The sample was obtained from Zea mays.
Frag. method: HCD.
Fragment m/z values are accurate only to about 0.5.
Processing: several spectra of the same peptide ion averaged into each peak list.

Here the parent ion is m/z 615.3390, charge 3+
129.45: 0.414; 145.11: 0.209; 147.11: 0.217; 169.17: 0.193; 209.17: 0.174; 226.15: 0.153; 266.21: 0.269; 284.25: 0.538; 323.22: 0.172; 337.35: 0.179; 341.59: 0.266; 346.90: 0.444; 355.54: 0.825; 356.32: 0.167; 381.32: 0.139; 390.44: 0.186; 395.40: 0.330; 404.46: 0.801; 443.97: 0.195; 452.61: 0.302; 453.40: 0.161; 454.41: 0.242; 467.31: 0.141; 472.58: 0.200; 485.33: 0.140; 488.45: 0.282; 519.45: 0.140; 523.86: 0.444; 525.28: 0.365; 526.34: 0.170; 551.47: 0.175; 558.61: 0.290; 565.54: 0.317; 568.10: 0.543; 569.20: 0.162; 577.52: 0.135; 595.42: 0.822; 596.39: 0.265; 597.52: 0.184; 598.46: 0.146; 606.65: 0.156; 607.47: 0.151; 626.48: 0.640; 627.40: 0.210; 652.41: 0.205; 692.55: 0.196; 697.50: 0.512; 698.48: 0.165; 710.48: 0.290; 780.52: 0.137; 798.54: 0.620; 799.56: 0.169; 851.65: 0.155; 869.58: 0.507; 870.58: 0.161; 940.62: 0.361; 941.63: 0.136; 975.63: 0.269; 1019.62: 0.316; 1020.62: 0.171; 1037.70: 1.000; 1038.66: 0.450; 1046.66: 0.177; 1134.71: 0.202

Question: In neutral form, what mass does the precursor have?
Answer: Multiplying (m/z − 1.00728) by 3 gives a neutral mass of 1842.995 Da.

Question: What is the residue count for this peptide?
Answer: 20 residues in total.

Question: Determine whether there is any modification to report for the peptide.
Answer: The answer is no.

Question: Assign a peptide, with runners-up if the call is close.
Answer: KPVGSGSPPPAATATAVAHK - secure

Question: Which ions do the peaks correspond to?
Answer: 147.11 is y1, 226.15 is b2, 266.21 is y2-H2O, 284.25 is y2, 337.35 is y3-H2O, 346.90 is y11^3, 404.46 is b9^2, 443.97 is b10-H2O^2, 452.61 is b10^2, 454.41 is y4, 488.45 is b11^2 or y16^3, 519.45 is y11^2, 523.86 is b12^2, 525.28 is y5, 565.54 is b13-H2O^2, 568.10 is y12^2, 595.42 is b7-H2O, 626.48 is y6, 627.40 is y6 isotope, 692.55 is b8-H2O, 697.50 is y7, 698.48 is y7 isotope, 710.48 is b8, 780.52 is y8-H2O, 798.54 is y8, 799.56 is y8 isotope, 869.58 is y9, 870.58 is y9 isotope, 940.62 is y10, 941.63 is y10 isotope, 975.63 is b11, 1037.70 is y11, 1038.66 is y11 isotope, 1046.66 is b12, 1134.71 is y12